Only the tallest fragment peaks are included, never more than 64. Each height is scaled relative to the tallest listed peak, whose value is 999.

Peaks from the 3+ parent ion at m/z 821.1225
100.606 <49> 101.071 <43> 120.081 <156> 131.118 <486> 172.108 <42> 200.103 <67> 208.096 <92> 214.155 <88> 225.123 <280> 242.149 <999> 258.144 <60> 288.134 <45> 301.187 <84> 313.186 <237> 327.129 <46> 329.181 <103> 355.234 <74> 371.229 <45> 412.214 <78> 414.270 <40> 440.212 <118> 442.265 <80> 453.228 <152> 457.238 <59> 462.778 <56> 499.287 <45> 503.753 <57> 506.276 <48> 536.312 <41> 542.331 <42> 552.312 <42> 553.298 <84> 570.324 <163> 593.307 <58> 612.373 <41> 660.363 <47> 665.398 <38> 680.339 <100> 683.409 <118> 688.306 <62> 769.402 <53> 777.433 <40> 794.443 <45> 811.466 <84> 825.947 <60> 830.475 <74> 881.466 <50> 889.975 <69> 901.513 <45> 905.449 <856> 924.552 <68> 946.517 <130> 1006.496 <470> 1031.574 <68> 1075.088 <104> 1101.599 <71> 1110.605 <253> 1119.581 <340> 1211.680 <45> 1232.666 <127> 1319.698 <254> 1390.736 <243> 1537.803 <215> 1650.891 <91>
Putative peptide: IQASGILQLFASLLTPQSSC[Carbamidomethyl]KAK
Est. probability: 0.99
Precursor mass error: +1.9 ppm
Matched intensity: 83%
Bond coverage: 17 of 22
From protein: Rap1 GTPase-GDP dissociation stimulator 1 (RAP1GDS1, P52306)
Position in protein: 45-67
Order not shown by the fragments: I1-Q2, P16-Q17, C20-K23
Ions assigned:
- imm. Q, 101.071
- imm. F, 120.081
- QA-28 internal, 172.108
- QA internal, 200.103
- a2, 214.155
- b2-17, 225.123
- b2, 242.149
- SGI internal, 258.144
- b3, 313.186
- ASGI internal, 329.181
- ILQ internal, 355.234
- SGIL internal, 371.229
- b5-17, 440.212
- y8^2, 453.228
- b5, 457.238
- y9^2, 503.753
- y4, 506.276
- a6, 542.331
- b6-18, 552.312
- b6-17, 553.298
- b6, 570.324
- y5, 593.307
- b7-18, 665.398
- y6, 680.339
- b7, 683.409
- PQSSC[Carbamidomethyl]K internal, 688.306
- y14^2, 769.402
- b8-17, 794.443
- b8, 811.466
- y15^2, 825.947
- y16-17^2, 881.466
- y16^2, 889.975
- y8, 905.449
- b9, 924.552
- y17^2, 946.517
- y9, 1006.496
- y19^2, 1031.574
- y20^2, 1075.088
- y21-18^2, 1101.599
- y21^2, 1110.605
- y10, 1119.581
- b12-18, 1211.680
- y11, 1232.666
- y12, 1319.698
- y13, 1390.736
- y14, 1537.803
- y15, 1650.891

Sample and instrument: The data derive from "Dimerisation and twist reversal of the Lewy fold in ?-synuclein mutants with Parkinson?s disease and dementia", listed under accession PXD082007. Biological source: Homo sapiens. The proteins were cleaved with trypsin. Spectra were acquired by HCD fragmentation.